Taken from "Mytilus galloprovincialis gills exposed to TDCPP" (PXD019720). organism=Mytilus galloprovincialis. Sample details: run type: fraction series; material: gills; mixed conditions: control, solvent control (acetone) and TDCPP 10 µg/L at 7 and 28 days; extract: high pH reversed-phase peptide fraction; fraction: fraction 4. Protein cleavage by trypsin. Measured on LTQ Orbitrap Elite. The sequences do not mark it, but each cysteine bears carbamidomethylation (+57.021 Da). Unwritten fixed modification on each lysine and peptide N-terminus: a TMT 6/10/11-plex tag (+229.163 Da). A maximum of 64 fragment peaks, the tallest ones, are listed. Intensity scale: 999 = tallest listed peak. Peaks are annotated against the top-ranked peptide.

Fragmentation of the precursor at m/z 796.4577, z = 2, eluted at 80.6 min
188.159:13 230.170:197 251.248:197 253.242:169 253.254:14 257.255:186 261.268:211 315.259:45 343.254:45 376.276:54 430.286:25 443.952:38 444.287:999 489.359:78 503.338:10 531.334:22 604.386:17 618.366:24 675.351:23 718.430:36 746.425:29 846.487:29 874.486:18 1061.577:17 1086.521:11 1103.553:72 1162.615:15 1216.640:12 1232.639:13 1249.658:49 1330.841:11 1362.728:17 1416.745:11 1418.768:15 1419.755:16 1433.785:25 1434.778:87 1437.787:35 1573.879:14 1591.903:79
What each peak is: {"376.276": "y1", "489.359": "y2", "604.386": "y3", "718.430": "y4", "846.487": "y5", "1061.577": "y7", "1249.658": "y9", "343.254": "b1", "430.286": "b2", "531.334": "b3", "618.366": "b4", "746.425": "b5", "874.486": "b6", "1103.553": "b8", "1216.640": "b9", "1232.639": "y9-NH3", "1086.521": "b8-NH3", "315.259": "a1", "503.338": "a3", "1591.903": "p", "230.170": "whole tag"}
Ranked matches:
1. ISTSQQNDLK (0.99)
Chemical formula: C62[13C]8H120N16[15N]2O23 | Calculated monoisotopic mass: 1590.8983 Da | Precursor error: +1.6 ppm | Cleavages seen: 9 of 9 | Protein match: Inositol-1-monophosphatase (MGAL_10B085758, A0A8B6HF76) | Order not shown by the fragments: none